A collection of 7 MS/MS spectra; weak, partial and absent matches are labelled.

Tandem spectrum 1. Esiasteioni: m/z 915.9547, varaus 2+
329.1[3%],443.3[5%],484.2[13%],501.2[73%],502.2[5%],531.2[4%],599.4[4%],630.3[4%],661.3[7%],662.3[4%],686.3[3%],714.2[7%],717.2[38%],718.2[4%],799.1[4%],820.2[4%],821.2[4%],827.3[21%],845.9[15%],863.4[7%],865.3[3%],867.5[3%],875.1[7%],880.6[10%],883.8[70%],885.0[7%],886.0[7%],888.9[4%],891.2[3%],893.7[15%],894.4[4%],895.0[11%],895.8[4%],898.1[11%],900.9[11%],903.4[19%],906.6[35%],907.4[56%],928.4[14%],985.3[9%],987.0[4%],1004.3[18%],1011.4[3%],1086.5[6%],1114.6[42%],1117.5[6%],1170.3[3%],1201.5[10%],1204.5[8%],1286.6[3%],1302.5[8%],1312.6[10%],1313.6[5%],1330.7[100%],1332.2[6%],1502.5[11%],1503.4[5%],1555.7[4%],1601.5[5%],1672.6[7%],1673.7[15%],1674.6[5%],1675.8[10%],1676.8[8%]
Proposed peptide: [TMT6plex]-VD[Dehydrated]NSSLTGESEPQTR, probability 45%; alternatively [TMT6plex]-VDNS[Dehydrated]SLTGESEPQTR, probability 40%
Assignments (best match): b1 (329.1), y4-NH3 (484.2), y4 (501.2), y4 iso1 (502.2), a4 (599.4), y5 (630.3), a5 (686.3), b5 (714.2), y6 (717.2), y6 iso1 (718.2), b6 (827.3), y8 (903.4), prec-H2O 2+ (907.4), b7 (928.4), b8 (985.3), y9 (1004.3), a9 (1086.5), b9 (1114.6), y10 (1117.5), b10 (1201.5), y11 (1204.5), a11 (1302.5), b11-H2O (1312.6), b11 (1330.7), y14 (1502.5), y14 iso1 (1503.4), b13 (1555.7)

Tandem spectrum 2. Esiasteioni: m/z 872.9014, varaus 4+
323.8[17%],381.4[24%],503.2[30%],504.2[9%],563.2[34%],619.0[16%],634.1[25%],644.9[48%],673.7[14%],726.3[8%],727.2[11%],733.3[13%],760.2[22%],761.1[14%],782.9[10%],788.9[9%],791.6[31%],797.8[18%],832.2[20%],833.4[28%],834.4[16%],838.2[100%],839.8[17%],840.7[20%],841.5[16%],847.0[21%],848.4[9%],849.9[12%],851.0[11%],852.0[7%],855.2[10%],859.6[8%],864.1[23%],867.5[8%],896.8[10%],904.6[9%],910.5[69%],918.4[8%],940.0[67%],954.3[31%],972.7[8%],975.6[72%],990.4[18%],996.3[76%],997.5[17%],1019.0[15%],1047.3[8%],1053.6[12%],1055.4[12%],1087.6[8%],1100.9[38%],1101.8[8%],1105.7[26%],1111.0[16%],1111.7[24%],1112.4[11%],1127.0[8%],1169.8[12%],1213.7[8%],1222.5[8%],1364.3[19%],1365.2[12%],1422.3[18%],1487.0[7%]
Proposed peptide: [TMT6plex]-TGDQEERQDYINLDESEAAAFDDEWRR via the M+1 peak, probability 80%; alternatively [TMT6plex]-TGDQEERQDYIN[Deamidated]LDESEAAAFDDEWRR, probability 20%
Protein: Myeloid leukemia factor 2 (Mlf2, Q99KX1)
Assignments (best match): y4 2+ (323.8), y5 2+ (381.4), b3 (503.2), b3 iso1 (504.2), y10 2+ (619.0), b9 2+ (644.9), b10 2+ (726.3), y12 2+ (727.2), b5 (760.2), b5 iso1 (761.1), y13 2+ (791.6), b12 2+ or y14-H2O 2+ (839.8), y22 3+ (910.5), b14 2+ (954.3), y26-H2O 3+ (1047.3), y18 2+ (1100.9), b17 2+ (1127.0), y20 2+ (1222.5), b22 2+ (1364.3)

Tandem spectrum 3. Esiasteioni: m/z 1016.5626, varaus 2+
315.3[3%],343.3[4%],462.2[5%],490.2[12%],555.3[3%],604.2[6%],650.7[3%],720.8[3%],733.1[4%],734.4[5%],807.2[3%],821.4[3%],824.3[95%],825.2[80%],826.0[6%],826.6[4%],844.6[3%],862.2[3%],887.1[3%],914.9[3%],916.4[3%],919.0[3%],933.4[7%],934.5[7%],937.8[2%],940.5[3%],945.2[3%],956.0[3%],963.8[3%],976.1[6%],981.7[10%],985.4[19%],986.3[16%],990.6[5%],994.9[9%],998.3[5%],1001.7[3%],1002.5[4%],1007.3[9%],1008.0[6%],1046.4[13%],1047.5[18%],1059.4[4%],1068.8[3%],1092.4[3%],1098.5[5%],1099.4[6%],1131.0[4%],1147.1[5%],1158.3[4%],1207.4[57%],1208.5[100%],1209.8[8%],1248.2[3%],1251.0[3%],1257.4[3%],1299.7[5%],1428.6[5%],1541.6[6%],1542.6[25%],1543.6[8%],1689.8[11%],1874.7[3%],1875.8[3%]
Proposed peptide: [TMT6plex]-LFPTSSMVDPATGPLLR via the M+1 peak, probability 45%
Assignments: a1 (315.3), b1 (343.3), a2 (462.2), b2 (490.2), y5 (555.3), y8 (824.3), b6 (862.2), b8 (1092.4), b9 (1207.4), y15 (1541.6)

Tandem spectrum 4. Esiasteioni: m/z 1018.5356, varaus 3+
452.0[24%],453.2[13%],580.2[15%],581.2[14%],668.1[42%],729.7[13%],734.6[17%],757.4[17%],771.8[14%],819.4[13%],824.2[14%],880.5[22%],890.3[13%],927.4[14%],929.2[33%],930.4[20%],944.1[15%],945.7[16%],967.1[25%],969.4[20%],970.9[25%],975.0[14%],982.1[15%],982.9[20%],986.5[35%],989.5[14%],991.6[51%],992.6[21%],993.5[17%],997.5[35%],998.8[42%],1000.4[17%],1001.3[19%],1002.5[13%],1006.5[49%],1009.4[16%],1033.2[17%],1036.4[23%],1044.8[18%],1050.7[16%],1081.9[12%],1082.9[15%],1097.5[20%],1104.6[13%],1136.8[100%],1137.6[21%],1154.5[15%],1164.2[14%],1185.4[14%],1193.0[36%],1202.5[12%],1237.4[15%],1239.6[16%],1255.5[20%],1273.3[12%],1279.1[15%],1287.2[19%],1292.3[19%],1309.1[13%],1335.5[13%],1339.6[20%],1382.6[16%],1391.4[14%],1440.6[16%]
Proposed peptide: [TMT6plex]-LSIVDDEATLN[Deamidated]GMGLVITQALSEYNR via the M+1 peak, probability 60%; alternatively [TMT6plex]-LSIVDDEATLNGMGLVITQALSEYNR via the M+2 peak, probability 15%
Assignments (best match): y3 (452.0), y5 (668.1), b5 (757.4), b14 2+ (824.2), b15 2+ (880.5), b17 2+ (986.5), b7 (1001.3), b20 2+ (1136.8), b21 2+ (1193.0), y23 2+ (1255.5), b24 2+ (1382.6), b12-H2O (1440.6)

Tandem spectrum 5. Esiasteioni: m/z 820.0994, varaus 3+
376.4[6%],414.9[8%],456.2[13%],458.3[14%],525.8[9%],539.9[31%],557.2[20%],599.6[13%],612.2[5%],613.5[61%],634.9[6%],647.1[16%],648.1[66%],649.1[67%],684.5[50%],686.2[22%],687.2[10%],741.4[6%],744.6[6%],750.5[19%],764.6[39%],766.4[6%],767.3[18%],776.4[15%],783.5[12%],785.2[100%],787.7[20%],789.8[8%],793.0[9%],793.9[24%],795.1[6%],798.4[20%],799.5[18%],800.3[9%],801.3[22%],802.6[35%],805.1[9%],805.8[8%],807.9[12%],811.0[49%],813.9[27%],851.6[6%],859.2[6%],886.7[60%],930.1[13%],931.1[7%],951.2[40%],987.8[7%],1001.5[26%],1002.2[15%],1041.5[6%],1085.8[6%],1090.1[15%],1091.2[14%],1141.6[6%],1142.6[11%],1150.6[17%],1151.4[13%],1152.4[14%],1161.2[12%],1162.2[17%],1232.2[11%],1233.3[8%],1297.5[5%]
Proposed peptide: [TMT6plex]-K[TMT6plex]LQSYFAAC[Carbamidomethyl]EDETPAIR via the M+1 peak, probability 99%
Share of listed intensity explained: 42%
Protein: Pleckstrin homology domain-containing family M member 2 (Plekhm2, Q80TQ5)
Assignments: b3 2+ (414.9), y4 (456.2), b4 2+ (458.3), b5 2+ (539.9), y5 (557.2), b6 2+ (613.5), b7 2+ (649.1), b8 2+ (684.5), y6 (686.2), y6 iso1 (687.2), b9 2+ (764.6), y7 (801.3), prec-H2O 3+ (813.9), b11 2+ (886.7), b12 2+ (951.2), b13 2+ (1001.5), b15 2+ (1085.8), b16 2+ (1142.6)

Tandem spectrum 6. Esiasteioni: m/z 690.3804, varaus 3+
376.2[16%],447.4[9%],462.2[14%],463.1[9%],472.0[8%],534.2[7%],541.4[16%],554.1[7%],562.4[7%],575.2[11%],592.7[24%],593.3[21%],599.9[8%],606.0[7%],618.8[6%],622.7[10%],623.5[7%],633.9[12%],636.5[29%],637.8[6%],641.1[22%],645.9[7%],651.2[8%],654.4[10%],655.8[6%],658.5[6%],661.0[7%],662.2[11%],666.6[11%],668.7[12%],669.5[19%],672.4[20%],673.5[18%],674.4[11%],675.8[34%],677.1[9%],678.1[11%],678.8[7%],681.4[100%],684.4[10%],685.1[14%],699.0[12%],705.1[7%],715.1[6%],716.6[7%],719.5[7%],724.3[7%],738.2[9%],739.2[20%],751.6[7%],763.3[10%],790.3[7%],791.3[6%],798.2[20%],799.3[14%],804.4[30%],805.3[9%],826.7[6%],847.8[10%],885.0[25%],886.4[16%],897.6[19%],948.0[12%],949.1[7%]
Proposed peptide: [TMT6plex]-LQDLVSPVYSYLWTR, probability 75%
Assignments: b8 2+ (541.4), y4 (575.2), y9 2+ (592.7), b9 2+ (622.7), prec-H2O 3+ (684.4), b4 (699.0), y5 (738.2), b5 (798.2), b12 2+ (804.4), b14 2+ (948.0)

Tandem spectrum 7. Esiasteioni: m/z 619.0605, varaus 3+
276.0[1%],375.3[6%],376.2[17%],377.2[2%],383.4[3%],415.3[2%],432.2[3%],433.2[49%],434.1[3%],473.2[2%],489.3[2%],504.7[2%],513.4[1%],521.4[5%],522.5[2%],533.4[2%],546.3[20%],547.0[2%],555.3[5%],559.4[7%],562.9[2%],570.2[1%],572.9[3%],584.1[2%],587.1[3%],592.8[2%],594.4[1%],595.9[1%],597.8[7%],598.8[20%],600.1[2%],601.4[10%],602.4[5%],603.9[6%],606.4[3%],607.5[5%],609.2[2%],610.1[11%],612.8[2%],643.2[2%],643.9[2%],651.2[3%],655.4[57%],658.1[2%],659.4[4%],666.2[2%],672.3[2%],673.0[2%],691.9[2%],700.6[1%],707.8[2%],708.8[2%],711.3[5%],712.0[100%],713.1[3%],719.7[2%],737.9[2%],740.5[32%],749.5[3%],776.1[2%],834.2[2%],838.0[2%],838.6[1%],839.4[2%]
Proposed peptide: [TMT6plex]-LIVPN[Deamidated]STAGLIIGK[TMT6plex], probability 55%; alternatively [TMT6plex]-IIVPN[Deamidated]STAGLIIGK[TMT6plex], probability 35%
Assignments (best match): y1 (376.2), y1 iso1 (377.2), y2 (433.2), y2 iso1 (434.1), y3 (546.3), b3 (555.3), b10 2+ (598.8), b11 2+ (655.4), y4 (659.4), b12 2+ (712.0), b13 2+ (740.5)

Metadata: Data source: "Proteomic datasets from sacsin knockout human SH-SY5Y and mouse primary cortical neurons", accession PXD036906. Sample organism: Mus musculus. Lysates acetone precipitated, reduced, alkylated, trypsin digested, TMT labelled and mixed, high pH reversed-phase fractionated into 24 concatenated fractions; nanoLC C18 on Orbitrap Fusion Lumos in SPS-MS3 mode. Peptides were produced with trypsin as the protease. The spectra were recorded with CID fragmentation. Expect fragment mass errors of up to 0.5 m/z.